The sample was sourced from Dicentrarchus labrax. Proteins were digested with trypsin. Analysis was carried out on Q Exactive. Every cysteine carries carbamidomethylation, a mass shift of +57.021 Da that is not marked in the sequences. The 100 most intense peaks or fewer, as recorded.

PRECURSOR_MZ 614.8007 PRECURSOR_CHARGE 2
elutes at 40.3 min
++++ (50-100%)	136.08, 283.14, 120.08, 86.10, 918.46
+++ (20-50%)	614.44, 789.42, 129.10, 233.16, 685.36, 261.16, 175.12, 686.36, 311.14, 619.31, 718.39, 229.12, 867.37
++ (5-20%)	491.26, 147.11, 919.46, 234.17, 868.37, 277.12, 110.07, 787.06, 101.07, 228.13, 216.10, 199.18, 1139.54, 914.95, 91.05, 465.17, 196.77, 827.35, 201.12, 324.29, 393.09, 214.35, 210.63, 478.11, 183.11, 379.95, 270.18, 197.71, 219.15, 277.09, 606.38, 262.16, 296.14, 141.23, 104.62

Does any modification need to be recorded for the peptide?
No, nothing to report.

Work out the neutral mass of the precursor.
1227.587 Da, calculated as (m/z − 1.00728) × 2.

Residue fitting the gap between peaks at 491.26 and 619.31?
The interval measures 128.05 and matches glutamine (Q), residue mass 128.06.

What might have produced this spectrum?
* YFEAVQNTTR: 99%

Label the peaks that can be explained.
136.08 -> immonium Y, 283.14 -> a(2), 120.08 -> immonium F, 918.46 -> y(8), 789.42 -> y(7), 175.12 -> y(1), 311.14 -> b(2), 619.31 -> y(5), 718.39 -> y(6), 491.26 -> y(4), 919.46 -> y(8) isotope, 277.12 -> int(FE), 101.07 -> immonium Q, 228.13 -> int(VQ), 216.10 -> int(NT)